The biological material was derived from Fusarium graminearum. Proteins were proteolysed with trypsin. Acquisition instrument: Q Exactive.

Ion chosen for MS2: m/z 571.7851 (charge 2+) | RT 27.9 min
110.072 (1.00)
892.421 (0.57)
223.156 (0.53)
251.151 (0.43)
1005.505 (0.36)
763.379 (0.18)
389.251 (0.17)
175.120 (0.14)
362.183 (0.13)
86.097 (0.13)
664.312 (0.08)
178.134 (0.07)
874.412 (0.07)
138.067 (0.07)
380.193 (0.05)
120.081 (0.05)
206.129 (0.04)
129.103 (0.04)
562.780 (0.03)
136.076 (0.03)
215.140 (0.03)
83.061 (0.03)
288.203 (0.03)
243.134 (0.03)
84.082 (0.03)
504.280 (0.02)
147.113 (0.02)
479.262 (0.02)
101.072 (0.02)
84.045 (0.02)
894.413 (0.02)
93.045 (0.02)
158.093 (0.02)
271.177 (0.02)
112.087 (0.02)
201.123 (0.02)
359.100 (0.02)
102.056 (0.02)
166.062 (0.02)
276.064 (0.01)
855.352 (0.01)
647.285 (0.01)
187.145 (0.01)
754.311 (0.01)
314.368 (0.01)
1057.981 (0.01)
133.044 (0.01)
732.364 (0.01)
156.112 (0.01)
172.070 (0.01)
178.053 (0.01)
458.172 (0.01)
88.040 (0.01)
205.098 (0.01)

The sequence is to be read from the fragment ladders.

For precursor m/z 571.7851 and charge 2+: neutral mass 1141.556 Da.

y series (read from the C-terminus; start 19.018, water plus a proton):
y1 175.120: +156.102 = R
y2 288.203: +113.083 = L/I
y3 389.251: +101.048 = T
y4 504.280: +115.029 = D
y5 664.312: +160.032 = C(+57.02)
y6 763.379: +99.067 = V
y7 892.421: +129.042 = E
y8 1005.505: +113.084 = L/I
From the last y ion to the intact peptide (MH+): 137.06 = H

b ions read from the N-terminal end; the starting point is a proton (1.007):
b2 251.151: +250.144 = a mass that would fit H + L/I
b3 380.193: +129.042 = E
b4 479.262: +99.069 = V
b6 754.311: +275.049 = a mass that would fit C(+57.02) + D
Subtract the last b ion from the whole peptide (MH+, less water): 370.24 = an unassigned stretch

Result: HLEVC(+57.02)DTLR, 1141.555 Da (calculated). These steps cannot tell L from I.

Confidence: 99%
Labelled peaks:
* 110.072 = Imm-H
* 892.421 = y7
* 223.156 = a2
* 251.151 = b2
* 1005.505 = y8
* 763.379 = y6
* 389.251 = y3
* 175.120 = y1
* 362.183 = b3-18
* 86.097 = Imm-L/I
* 664.312 = y5
* 874.412 = y7-18
* 380.193 = b3
* 562.780 = precursor-18^2
* 215.140 = int(TL)
* 288.203 = y2
* 243.134 = int(LE)
* 504.280 = y4
* 479.262 = b4
* 84.045 = Imm-E-18
* 158.093 = y1-17
* 271.177 = y2-17
* 112.087 = Imm-R-17
* 102.056 = Imm-E
* 276.064 = int(C(+57.02)D)
* 647.285 = y5-17
* 187.145 = int(TL-28)
* 754.311 = b6
* 133.044 = Imm-C(cam)
* 88.040 = Imm-D